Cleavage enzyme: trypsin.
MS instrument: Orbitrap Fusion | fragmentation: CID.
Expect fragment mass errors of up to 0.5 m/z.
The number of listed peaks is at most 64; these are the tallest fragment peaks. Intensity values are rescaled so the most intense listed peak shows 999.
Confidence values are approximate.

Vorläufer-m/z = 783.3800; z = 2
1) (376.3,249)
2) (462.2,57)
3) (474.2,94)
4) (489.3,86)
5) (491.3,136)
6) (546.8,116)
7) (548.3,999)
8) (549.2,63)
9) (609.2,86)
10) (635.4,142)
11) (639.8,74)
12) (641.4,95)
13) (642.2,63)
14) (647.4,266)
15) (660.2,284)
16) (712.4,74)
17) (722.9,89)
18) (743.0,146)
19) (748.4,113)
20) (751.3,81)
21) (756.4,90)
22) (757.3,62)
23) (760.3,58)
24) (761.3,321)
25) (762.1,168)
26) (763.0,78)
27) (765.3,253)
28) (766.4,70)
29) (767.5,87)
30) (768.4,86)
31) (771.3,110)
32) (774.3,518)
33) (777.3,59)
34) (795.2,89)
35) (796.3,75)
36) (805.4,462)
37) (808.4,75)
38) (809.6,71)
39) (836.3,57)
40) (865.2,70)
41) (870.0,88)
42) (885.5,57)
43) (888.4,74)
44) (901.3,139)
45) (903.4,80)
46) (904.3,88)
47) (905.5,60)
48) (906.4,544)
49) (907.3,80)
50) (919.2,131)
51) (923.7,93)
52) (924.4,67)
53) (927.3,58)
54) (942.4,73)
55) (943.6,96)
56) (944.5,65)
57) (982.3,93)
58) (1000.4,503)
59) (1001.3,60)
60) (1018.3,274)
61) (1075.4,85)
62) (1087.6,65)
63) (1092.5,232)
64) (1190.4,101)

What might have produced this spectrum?
DGDWWTGTVGDK[TMT6plex]
Confidence: 90%
Next best: n/a

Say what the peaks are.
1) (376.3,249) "y(1)+"
2) (462.2,57) "unassigned"
3) (474.2,94) "y(2)-NH3+ or b(4)+"
4) (489.3,86) "unassigned"
5) (491.3,136) "y(2)+"
6) (546.8,116) "y(8)++"
7) (548.3,999) "y(3)+"
8) (549.2,63) "y(3)+ isotope"
9) (609.2,86) "unassigned"
10) (635.4,142) "unassigned"
11) (639.8,74) "y(9)++"
12) (641.4,95) "unassigned"
13) (642.2,63) "unassigned"
14) (647.4,266) "y(4)+"
15) (660.2,284) "b(5)+"
16) (712.4,74) "unassigned"
17) (722.9,89) "unassigned"
18) (743.0,146) "unassigned"
19) (748.4,113) "y(5)+"
20) (751.3,81) "unassigned"
21) (756.4,90) "unassigned"
22) (757.3,62) "unassigned"
23) (760.3,58) "unassigned"
24) (761.3,321) "b(6)+"
25) (762.1,168) "b(6)+ isotope"
26) (763.0,78) "unassigned"
27) (765.3,253) "unassigned"
28) (766.4,70) "unassigned"
29) (767.5,87) "unassigned"
30) (768.4,86) "unassigned"
31) (771.3,110) "unassigned"
32) (774.3,518) "precursor-H2O++"
33) (777.3,59) "unassigned"
34) (795.2,89) "unassigned"
35) (796.3,75) "unassigned"
36) (805.4,462) "y(6)+"
37) (808.4,75) "unassigned"
38) (809.6,71) "unassigned"
39) (836.3,57) "unassigned"
40) (865.2,70) "unassigned"
41) (870.0,88) "unassigned"
42) (885.5,57) "unassigned"
43) (888.4,74) "y(7)-H2O+"
44) (901.3,139) "b(8)-H2O+"
45) (903.4,80) "unassigned"
46) (904.3,88) "unassigned"
47) (905.5,60) "unassigned"
48) (906.4,544) "y(7)+"
49) (907.3,80) "y(7)+ isotope"
50) (919.2,131) "b(8)+"
51) (923.7,93) "unassigned"
52) (924.4,67) "unassigned"
53) (927.3,58) "unassigned"
54) (942.4,73) "unassigned"
55) (943.6,96) "unassigned"
56) (944.5,65) "unassigned"
57) (982.3,93) "unassigned"
58) (1000.4,503) "b(9)-H2O+"
59) (1001.3,60) "b(9)-H2O+ isotope"
60) (1018.3,274) "b(9)+"
61) (1075.4,85) "b(10)+"
62) (1087.6,65) "unassigned"
63) (1092.5,232) "y(8)+"
64) (1190.4,101) "b(11)+"

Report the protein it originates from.
Intersectin-1 (ITSN1, Q15811), residues 1035 to 1046.

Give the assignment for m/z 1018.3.
You are looking at b(9)+ at m/z 1018.3, which corresponds to the first 9 residues (DGDWWTGTV), charge 1+.

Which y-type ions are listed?
y1, y2, y3, y4, y5, y6, y7, y8 and y9.

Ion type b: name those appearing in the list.
b5, b6, b8, b9, b10 and b11.